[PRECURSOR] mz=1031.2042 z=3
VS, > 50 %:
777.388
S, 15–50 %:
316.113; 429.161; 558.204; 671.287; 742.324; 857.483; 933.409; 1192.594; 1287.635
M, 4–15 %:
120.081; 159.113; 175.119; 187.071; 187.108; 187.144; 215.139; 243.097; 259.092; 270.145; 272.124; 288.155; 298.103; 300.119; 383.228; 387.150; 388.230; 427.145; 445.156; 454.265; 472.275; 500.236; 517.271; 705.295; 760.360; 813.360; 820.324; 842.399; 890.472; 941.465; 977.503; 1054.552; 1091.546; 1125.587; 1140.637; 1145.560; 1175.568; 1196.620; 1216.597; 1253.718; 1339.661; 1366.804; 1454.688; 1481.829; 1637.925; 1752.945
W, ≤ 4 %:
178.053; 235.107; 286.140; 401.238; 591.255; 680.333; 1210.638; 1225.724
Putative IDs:
  SVTLAAGTRPSVIIDGVDFTNSLPYENVR - confident, 99%
Modified residues: none
Chemical formula: C136H219N37O45
Precursor error: -2.5 ppm
Explained intensity: 55%
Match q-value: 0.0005
Order taken from the database: S1-V2, A6-R9, P10-V12, G16-V17, N27-V28
Annotation: 120.081: immonium F; 159.113: a2; 175.119: y1; 187.108: b2; 187.144: TL-CO internal; 215.139: TL internal; 270.145: b3-H2O; 272.124: DGV internal; 286.140: IDG internal; 288.155: b3; 383.228: b4-H2O; 387.150: DGVD internal; 388.230: y3; 401.238: b4; 454.265: b5-H2O; 472.275: b5; 517.271: y4; 680.333: y5; 760.360: y6-NH3; 777.388: y6; 857.483: b9; 890.472: y7; 977.503: y8; 1091.546: y9; 1140.637: b12; 1175.568: y10-NH3; 1192.594: y10; 1225.724: a13; 1253.718: b13; 1339.661: y11; 1366.804: b14; 1454.688: y12; 1481.829: b15; 1637.925: b17; 1752.945: b18

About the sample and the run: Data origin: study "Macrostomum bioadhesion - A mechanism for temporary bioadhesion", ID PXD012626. This sample is of Macrostomum lignano origin. Recorded for this sample: strain: DV1; material: adhesive footprints. Cleavage enzyme: trypsin. Instrument: Q Exactive; fragmentation: HCD.